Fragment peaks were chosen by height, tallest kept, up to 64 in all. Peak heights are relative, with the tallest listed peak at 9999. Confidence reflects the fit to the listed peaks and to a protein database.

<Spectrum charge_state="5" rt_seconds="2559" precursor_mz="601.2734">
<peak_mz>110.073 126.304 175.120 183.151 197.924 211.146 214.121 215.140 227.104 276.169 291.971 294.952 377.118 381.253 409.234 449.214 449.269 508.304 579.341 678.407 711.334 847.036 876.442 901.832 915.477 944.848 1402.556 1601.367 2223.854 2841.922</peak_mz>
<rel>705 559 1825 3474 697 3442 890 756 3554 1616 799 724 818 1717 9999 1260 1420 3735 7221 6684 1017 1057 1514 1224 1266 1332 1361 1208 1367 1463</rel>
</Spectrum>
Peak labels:
- y1 +R, 175.120
- y3 +PH, 409.234
- y4 +V, 508.304
- y5 +A, 579.341
- y6 +V, 678.407
- b2 +VN, 214.121
- internal PL-CO, 183.151
- internal PL, 211.146
- internal PE, 227.104
- internal PLVA, 381.253
- imm(H), 110.073
Putative IDs:
1. VNNPDHSTYHDFDDDDPEPLVAVPHR with an M+1 precursor (55%)
2. VNN(deam)PDHSTYHDFDDDDPEPLVAVPHR (5%)
The 1 Da shift has two readings: isotope or deamidation.

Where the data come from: Biological source: Homo sapiens. enzyme=trypsin. Method used for fragmentation: HCD.